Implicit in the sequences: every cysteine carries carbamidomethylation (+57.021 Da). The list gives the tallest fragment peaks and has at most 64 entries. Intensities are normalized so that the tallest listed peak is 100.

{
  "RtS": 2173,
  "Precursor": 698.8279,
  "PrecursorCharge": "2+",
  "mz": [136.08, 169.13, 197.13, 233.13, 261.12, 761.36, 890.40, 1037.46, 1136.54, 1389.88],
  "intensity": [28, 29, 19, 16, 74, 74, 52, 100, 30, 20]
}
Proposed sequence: YPVFEGQETGNR
Probability: 90%
Not ruled out: none
Elemental formula: C61H89N17O21
Theoretical neutral mass: 1395.6419 Da
Matched intensity: 95%
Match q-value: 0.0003
Protein's organism: Canis lupus
Annotated peaks:
136.08 Imm-Y
169.13 internal-PV-CO
197.13 internal-PV
233.13 a2
261.12 b2
761.36 y7
890.40 y8
1037.46 y9
1136.54 y10

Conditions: Origin (species): Canis lupus familiaris. The study asks whether polarized epithelial cells release distinct types of small extracellular vesicles from their apical and basolateral sides. Small extracellular vesicles were isolated from the conditioned media of polarized MDCK cells grown on culture inserts and analysed by shotgun proteomics. Serum-free media cleared by stepwise centrifugation and 0.22 µm filtration; sEVs pelleted by ultracentrifugation (P100); TCA precipitation; DTT/iodoacetic acid; trypsin; SCX and C18 tip cleanup; EASY-nLC 1200 with Q Exactive Plus, data-dependent MS/MS. Sample conditions: strain: MDCK; material: small extracellular vesicles (100,000 g pellet) from conditioned medium; medium: culture medium without fetal bovine serum. Digested with trypsin.